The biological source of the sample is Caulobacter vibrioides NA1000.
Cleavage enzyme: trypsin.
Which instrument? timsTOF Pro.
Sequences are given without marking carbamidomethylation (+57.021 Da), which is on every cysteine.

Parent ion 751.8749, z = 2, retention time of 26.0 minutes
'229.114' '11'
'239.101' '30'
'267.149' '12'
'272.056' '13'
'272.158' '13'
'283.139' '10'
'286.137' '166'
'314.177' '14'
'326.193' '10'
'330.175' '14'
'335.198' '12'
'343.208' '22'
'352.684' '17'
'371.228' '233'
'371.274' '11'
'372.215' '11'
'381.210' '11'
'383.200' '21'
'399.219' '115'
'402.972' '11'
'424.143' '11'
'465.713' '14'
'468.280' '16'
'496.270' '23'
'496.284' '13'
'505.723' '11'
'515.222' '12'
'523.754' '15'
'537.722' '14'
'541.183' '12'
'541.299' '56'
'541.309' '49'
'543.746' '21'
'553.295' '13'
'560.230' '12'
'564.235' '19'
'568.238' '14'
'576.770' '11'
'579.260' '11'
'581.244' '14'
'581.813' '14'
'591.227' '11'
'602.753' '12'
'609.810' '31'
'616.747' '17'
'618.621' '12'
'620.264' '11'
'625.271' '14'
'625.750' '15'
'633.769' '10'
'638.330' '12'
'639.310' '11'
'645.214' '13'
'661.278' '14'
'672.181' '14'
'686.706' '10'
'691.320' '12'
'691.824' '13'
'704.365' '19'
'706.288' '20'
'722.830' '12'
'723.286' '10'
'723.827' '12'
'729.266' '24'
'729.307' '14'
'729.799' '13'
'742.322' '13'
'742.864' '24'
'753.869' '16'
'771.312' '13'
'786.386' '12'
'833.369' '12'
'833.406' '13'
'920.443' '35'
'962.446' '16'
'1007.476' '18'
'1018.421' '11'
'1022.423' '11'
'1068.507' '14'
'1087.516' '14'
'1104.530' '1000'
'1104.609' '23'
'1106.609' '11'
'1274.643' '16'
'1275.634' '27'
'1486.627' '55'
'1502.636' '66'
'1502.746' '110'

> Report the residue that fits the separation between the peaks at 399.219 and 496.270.
Measured gap 97.051 versus residue mass 97.053: a match to proline (P).

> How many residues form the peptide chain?
Residue count: 14.

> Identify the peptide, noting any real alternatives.
VEGIPSSEYPTPAR
Estimated probability: 0.99

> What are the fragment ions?
286.137 [b3] | 343.208 [y3] | 371.228 [a4] | 381.210 [b4-H2O] | 399.219 [b4] | 468.280 [a5] | 496.270 [b5] | 541.309 [y5] | 661.278 [internal PSSEYP] | 704.365 [y6] | 742.864 [parent-H2O^2] | 833.406 [y7] | 920.443 [y8] | 962.446 [b9] | 1007.476 [y9] | 1087.516 [y10-NH3] | 1104.530 [y10] | 1274.643 [y12] | 1502.746 [parent]

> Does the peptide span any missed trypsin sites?
None were missed.

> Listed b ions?
b3, b4, b5 and b9.